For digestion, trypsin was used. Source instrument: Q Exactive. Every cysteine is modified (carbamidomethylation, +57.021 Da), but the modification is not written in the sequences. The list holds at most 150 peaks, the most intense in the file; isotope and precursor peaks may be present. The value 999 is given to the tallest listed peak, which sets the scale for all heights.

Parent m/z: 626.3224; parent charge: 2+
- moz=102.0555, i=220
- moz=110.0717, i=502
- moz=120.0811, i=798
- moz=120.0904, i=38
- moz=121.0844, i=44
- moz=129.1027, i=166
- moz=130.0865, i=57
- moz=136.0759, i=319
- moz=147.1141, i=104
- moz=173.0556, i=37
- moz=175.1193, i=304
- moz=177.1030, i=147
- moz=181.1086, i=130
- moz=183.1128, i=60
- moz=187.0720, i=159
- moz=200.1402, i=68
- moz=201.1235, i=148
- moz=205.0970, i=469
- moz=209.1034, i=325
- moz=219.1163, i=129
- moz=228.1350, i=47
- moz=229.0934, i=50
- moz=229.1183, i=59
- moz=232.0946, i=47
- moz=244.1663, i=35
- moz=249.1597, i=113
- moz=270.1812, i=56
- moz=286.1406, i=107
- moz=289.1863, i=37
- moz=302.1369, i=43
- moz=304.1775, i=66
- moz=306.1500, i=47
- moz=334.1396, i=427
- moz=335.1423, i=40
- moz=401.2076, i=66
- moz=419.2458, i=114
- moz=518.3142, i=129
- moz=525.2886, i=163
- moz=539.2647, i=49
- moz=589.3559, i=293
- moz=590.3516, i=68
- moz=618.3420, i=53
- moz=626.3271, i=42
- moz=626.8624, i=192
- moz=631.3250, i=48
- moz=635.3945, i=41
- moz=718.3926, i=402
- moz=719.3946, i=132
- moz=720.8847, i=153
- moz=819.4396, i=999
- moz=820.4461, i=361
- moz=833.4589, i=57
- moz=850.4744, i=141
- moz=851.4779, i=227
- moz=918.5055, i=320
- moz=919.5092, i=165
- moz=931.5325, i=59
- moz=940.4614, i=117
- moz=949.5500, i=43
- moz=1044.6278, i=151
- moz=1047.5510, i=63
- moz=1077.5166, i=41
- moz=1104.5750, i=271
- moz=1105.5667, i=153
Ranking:
1. FGEVTEAVIMR (confidence 0.99)
Modified residues: none
Elemental formula: C55H90N14O17S
Calculated monoisotopic mass: 1250.6329 Da
Intensity explained: 60%
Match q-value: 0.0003
Assignments: 175.1193 is y1; 419.2458 is y3; 518.3142 is y4; 589.3559 is y5; 718.3926 is y6; 819.4396 is y7; 918.5055 is y8; 1047.5510 is y9; 1104.5750 is y10; 205.0970 is b2; 334.1396 is b3; 177.1030 is a2; 626.3271 is p++; 183.1128 is int. VT-H2O; 187.0720 is int. GE; 201.1235 is int. VT; 229.1183 is int. EV; 286.1406 is int. GEV; 302.1369 is int. TEA; 102.0555 is immonium E; 120.0811 is immonium F; 121.0844 is immonium F isotope; 335.1423 is b3 isotope; 719.3946 is y6 isotope; 820.4461 is y7 isotope; 919.5092 is y8 isotope